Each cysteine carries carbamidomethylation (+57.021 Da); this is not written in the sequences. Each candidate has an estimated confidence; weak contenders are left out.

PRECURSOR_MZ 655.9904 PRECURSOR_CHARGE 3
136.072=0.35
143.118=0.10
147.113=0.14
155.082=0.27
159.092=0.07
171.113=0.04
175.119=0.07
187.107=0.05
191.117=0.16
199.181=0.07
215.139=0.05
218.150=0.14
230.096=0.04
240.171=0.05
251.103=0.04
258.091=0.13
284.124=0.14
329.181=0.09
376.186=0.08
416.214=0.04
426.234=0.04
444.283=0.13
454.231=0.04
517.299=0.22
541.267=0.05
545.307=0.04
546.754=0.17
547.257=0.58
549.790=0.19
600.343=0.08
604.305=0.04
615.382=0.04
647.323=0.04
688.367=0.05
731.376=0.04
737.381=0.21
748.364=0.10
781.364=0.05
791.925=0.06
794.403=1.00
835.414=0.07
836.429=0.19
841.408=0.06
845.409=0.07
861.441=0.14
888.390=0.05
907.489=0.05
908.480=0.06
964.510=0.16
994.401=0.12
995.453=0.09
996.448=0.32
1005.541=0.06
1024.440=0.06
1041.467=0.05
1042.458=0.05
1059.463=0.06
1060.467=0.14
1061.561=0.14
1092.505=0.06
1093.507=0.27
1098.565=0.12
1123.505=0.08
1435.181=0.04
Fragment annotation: 147.113 y1, 218.150 y2, 517.299 y5, 737.381 y7, 794.403 y8, 907.489 y9, 964.510 y10, 1061.561 y11, 155.082 b2, 284.124 b3, 454.231 b5, 541.267 b6, 1059.463 b11, 329.181 y3-H2O, 748.364 y15-NH3++, 1041.467 b11-H2O, 1042.458 b11-NH3, 426.234 a5
Likeliest peptide: GPEGLSYNSPGIGGYGLEAK [99%]
PTMs: none
Elemental formula: C87H132N22O30
Explained intensity: 38%
Protein match: ABC transporter domain-containing protein (SMACR_04489, A0A8S8ZZH6)
Position in protein: 267-286
Taxon: Sordaria macrospora
Observed mass: 1964.949 Da
Residues the ladder does not order: G1-P2, G4-L5, Y7-S9, G14-Y15, G16-E18
Another precursor seems to contribute: AFPCFDEPSLK (2+), giving 444.283 y4, 835.414 y7, 995.453 y8, 1092.505 y9

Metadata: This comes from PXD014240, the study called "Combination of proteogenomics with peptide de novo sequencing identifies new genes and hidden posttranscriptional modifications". Sampled organism(s): Sordaria macrospora. Experimental condition: strain: R19027 (wild type); genotype: wild type; genome: PRJNA391581; material: mycelium; time: 7 days; medium: BMM liquid medium; method: trypsin digestion, pH 8. Cleavage enzyme: trypsin.